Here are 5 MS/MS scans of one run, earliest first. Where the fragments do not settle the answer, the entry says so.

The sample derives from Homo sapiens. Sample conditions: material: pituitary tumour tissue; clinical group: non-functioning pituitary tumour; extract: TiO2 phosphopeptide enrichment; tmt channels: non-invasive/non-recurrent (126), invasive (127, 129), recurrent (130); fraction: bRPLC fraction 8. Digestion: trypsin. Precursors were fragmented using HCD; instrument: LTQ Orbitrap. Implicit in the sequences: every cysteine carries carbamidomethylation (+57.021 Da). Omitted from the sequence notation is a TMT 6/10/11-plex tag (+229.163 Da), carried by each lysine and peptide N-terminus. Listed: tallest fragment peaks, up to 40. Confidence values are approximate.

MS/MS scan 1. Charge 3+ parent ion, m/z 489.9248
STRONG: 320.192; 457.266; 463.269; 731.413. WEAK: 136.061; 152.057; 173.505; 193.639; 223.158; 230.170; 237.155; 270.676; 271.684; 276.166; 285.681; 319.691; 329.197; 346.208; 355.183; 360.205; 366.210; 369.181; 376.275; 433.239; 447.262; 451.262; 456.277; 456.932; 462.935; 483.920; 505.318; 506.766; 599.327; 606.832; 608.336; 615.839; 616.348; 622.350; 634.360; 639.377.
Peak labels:
- 193.639: b1++
- 230.170: whole tag
- 237.155: b2++
- 285.681: b3++
- 320.192: b4-H3PO4++
- 366.210: y4++
- 369.181: b4++
- 376.275: y1
- 433.239: b6-H3PO4++
- 456.277: b2-NH3
- 457.266: p-H3PO4+++
- 483.920: p-H2O+++
- 505.318: y2
- 616.348: y3-H2O
- 634.360: y3
- 639.377: b4-H3PO4
- 731.413: y4
Proposed sequence: RSPS(+79.97)PEEK
How sure: high
Other contenders: none in contention
PTMs: phosphorylation on S4
Molecular formula: C54[13C]8H105N14[15N]2O22P
Calculated mass: 1466.7536 Da
Explained intensity: 64%
Measured neutral mass: 1466.753 Da
Stretches of unproven order: none

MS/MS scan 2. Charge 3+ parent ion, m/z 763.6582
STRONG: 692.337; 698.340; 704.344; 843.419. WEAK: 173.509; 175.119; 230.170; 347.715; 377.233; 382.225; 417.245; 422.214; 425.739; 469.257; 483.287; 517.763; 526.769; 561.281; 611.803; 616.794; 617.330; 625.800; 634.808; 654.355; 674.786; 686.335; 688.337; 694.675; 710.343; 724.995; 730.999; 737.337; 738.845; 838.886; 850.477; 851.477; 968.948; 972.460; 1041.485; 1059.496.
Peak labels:
- 175.119: y1
- 230.170: whole tag
- 347.715: b5++
- 382.225: b6-H3PO4++
- 417.245: y3
- 422.214: y7++
- 425.739: b7-H3PO4++
- 469.257: b8-H3PO4++
- 483.287: b3-NH3
- 526.769: b9-H3PO4++
- 617.330: y5
- 674.786: b11-H3PO4++
- 730.999: p-H3PO4+++
- 843.419: y7
- 850.477: b7-H3PO4
- 972.460: y8
- 1041.485: y9-H3PO4
Proposed sequence: GRGPPS(+79.97)SSDS(+79.97)EPEAELER
How sure: medium
Other contenders: GRGPPSS(+79.97)SDS(+79.97)EPEAELER - very low
Localization is not certain.
Measured neutral mass: 2287.953 Da

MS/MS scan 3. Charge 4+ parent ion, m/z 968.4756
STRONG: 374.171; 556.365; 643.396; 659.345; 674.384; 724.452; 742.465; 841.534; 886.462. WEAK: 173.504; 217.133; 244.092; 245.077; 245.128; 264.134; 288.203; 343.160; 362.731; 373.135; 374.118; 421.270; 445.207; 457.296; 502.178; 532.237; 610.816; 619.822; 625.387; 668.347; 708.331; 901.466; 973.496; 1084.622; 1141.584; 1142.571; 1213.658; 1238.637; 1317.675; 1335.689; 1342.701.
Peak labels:
- 217.133: int PF-CO
- 244.092: int QD
- 245.077: int DE
- 245.128: int PF
- 288.203: y2
- 343.160: int VQD
- 373.135: int QDE
- 374.118: int DEE
- 374.171: int PFE
- 445.207: int PFEA
- 457.296: b2
- 502.178: int QDEE
- 556.365: b3
- 610.816: y12-H2O++
- 619.822: y12++
- 625.387: b4-H2O
- 643.396: b4
- 659.345: y13-H2O++
- 668.347: y13++
- 674.384: y6
- 724.452: b5-H2O
- 742.465: b5
- 841.534: b6
- 886.462: y8
- 973.496: y9
- 1084.622: b8
- 1141.584: y11
- 1213.658: b9
- 1238.637: y12
- 1317.675: y13-H2O
- 1335.689: y13
- 1342.701: b10
Proposed sequence: QVVSVVQDEEVGLPFEAS(+79.97)PESPPPASPDGVTEIR
How sure: low
Other contenders: QVVSVVQDEEVGLPFEASPES(+79.97)PPPASPDGVTEIR - low
Localization is not certain.
Measured neutral mass: 3869.873 Da

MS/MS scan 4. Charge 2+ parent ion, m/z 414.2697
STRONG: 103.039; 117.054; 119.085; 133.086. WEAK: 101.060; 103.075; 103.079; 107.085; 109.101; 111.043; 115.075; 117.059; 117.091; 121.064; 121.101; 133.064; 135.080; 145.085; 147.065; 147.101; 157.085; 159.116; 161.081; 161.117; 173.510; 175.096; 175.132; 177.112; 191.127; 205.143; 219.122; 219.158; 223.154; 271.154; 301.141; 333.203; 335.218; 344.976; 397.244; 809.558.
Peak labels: no ion series assigned
Proposed sequence: no peptide assigned
Measured neutral mass: 826.525 Da

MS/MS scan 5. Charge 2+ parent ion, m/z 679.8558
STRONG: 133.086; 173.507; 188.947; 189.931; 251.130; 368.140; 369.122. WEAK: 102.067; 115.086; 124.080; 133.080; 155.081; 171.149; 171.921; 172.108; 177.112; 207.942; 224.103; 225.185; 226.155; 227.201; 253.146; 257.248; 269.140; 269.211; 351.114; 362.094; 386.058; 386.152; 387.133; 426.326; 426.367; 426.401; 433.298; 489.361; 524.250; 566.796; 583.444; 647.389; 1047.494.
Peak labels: no ion series assigned
Proposed sequence: unidentified
Measured neutral mass: 1357.697 Da